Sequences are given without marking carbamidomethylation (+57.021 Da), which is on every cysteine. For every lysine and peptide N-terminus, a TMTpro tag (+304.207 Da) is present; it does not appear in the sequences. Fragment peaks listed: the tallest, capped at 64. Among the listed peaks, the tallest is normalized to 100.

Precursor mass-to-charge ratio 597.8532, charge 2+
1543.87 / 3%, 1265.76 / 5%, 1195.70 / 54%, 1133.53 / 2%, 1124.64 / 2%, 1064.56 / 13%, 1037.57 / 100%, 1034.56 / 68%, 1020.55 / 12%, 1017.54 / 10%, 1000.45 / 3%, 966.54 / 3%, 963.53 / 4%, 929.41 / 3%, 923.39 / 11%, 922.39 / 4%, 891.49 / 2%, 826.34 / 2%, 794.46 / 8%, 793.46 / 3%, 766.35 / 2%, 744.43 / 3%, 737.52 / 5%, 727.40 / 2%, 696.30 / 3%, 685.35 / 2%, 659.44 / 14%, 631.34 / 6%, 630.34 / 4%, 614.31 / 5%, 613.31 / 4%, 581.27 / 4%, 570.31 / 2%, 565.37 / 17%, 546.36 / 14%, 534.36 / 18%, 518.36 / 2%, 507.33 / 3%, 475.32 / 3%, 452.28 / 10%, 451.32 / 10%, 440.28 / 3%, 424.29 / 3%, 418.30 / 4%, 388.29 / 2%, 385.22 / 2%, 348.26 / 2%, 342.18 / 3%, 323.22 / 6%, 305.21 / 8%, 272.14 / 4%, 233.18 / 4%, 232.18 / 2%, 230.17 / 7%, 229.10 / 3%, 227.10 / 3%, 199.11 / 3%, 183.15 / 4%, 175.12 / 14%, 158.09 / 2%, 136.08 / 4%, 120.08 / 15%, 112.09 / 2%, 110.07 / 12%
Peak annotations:
175.12,y1 +R
630.34,y5
452.28,b1 +F
565.37,b2 +L
793.46,b4 +PM
158.09,y1-NH3
272.14,y2-NH3
385.22,y3-NH3
613.31,y5-NH3
424.29,a1
112.09,imm(R-NH3)
120.08,imm(F)
305.21,whole tag
Rank 1: FLPMLNR [tentative]
Observed mass: 1193.692 Da

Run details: Organism of origin: Rattus norvegicus. Experimental condition: material: hippocampus; time: aged (70 weeks old at start); tmt mix: ethanol gavage and water gavage rats; fraction: 24. Proteins were cut into peptides with trypsin. Data were collected on Q Exactive HF.